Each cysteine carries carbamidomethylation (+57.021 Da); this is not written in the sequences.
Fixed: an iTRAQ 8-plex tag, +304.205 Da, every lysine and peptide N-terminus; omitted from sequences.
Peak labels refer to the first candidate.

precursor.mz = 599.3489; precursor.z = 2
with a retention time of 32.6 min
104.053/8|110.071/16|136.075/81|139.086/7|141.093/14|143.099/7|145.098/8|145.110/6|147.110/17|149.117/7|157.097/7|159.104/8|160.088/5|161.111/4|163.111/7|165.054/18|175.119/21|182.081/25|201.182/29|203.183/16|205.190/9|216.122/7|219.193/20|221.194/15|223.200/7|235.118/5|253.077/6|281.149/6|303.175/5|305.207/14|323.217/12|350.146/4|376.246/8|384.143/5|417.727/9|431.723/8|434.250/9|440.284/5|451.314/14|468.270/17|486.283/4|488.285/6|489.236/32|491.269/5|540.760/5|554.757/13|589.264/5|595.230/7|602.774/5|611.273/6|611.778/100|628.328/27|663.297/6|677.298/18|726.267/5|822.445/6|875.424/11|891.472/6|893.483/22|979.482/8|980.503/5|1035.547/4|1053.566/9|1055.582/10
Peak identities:
175.119	y1
303.175	y2
376.246	b1
822.445	y7
Plausible peptides:
#1 AALTSFQR (0.90)
Mods: only the fixed ones
Formula: C46[13C]7H88N15[15N]O15
Error: +1.0 ppm
Explained intensity: 5%
Cleavages seen: 3 of 7
Measured neutral mass: 1196.683 Da
Order not fixed by the main ion series: A2-F6

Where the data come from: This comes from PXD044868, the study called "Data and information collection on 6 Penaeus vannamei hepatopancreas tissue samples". Biological source: Penaeus vannamei. Sample conditions: material: hepatopancreas; treatment: white spot syndrome virus infection; time: 12 h post infection. The protease here was trypsin. Spectra were acquired on Q Exactive HF.